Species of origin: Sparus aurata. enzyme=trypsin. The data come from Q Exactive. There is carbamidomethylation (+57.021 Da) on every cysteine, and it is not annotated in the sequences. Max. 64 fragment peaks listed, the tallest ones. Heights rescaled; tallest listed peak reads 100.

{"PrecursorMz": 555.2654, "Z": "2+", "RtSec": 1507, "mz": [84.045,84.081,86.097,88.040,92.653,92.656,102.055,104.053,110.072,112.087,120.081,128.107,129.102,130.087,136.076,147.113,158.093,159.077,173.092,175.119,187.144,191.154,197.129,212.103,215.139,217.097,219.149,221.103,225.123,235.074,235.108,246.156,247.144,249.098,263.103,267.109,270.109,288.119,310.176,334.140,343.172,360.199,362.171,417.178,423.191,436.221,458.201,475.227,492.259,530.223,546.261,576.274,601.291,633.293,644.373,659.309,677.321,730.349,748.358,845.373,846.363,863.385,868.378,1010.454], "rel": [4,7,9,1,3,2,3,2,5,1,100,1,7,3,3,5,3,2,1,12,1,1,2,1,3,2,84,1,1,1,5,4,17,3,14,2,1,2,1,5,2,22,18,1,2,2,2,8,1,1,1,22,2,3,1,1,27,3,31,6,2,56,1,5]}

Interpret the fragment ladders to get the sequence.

Precursor m/z 555.2654 at 2+ works out to 1108.516 Da neutral mass.

The y ions, taken from the C-terminus, build up from water plus a proton (19.018):
y1 175.119: +156.101 = R
y2 246.156: +71.037 = A
y3 360.199: +114.043 = N
y4 475.227: +115.028 = D
y5 576.274: +101.047 = T
y6 677.321: +101.047 = T
y7 748.358: +71.037 = A
y8 863.385: +115.027 = D
y9 1010.454: +147.069 = F
From: last y ion; to: whole peptide (MH+); difference: 99.07 = V

The b series is read from the N-terminus and starts from a proton (1.007):
b2 247.144: +246.137 = a gap consistent with F + V
b3 362.171: +115.027 = D

Sequence matched: VFDATTDNAR (theoretical mass 1108.515 Da).

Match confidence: high
Peak annotations:
88.040  immonium D
112.087  immonium R-NH3
120.081  immonium F
158.093  y1-NH3
173.092  internal AT
175.119  y1
219.149  a2
235.108  internal FD-CO
246.156  y2
247.144  b2
263.103  internal FD
270.109  internal DAT-H2O
288.119  internal DAT
334.140  internal FDA
343.172  y3-NH3
360.199  y3
362.171  b3
423.191  y8-H2O++
458.201  y4-NH3
475.227  y4
546.261  precursor-H2O++
576.274  y5
659.309  y6-H2O
677.321  y6
730.349  y7-H2O
748.358  y7
845.373  y8-H2O
846.363  b8-H2O
863.385  y8
1010.454  y9